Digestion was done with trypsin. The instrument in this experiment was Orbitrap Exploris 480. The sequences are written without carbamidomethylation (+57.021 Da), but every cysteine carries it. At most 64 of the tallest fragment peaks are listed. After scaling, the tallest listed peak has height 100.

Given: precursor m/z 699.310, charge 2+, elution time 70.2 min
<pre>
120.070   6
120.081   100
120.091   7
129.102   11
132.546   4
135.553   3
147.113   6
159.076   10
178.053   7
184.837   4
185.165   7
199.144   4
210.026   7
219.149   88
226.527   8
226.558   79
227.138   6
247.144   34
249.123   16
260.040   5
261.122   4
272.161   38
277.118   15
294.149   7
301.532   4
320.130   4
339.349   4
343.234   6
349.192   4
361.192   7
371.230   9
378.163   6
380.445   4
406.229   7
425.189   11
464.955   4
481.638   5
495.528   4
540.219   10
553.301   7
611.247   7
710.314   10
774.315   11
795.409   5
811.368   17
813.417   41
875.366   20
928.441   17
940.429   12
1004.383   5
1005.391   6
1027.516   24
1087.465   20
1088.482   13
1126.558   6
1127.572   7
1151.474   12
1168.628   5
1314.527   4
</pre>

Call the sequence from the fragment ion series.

Neutral mass 1396.605 Da (precursor m/z 699.310, 2+).

y series read C-terminus first; origin at water plus a proton (19.018):
y1 147.113: +128.095 = K
y2 294.149: +147.036 = M(+15.99)
y3 425.189: +131.040 = M
y4 540.219: +115.030 = D
y5 611.247: +71.028 = A
y6 774.315: +163.068 = Y
y7 875.366: +101.051 = T
y9 1151.474: +276.108 = a gap that fits E + F (order open)
What remains between the final y ion and the whole peptide (MH+)? 246.14 = a gap that fits F + V (order open)

Together the steps give {246.14}{276.108}TYADMM(ox)K, with each open stretch written as its mass.

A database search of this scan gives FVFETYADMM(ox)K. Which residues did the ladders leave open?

246.14 = FV (calculated 246.137)
276.108 = FE (calculated 276.111)
Whole peptide: calculated 1396.604 Da, measured 1396.605.

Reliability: fairly high
Alternative assignments: FVFETYADM(ox)MK: very low
Interpreted peaks (best match):
147.113  y1
294.149  y2
425.189  y3
540.219  y4
611.247  y5
774.315  y6
875.366  y7
1151.474  y9
247.144  b2
129.102  y1-H2O
277.118  y2-NH3
361.192  y3-CH4SO
710.314  y6-CH4SO
811.368  y7-CH4SO
219.149  a2
378.163  int FET
120.081  F immonium
Probably mixed in: TGLVVDPYFSATK (2+), giving b2 159.076, b3 272.161, b4 371.230, y4 406.229, y5 553.301, y7 813.417, y8 928.441, y9 1027.516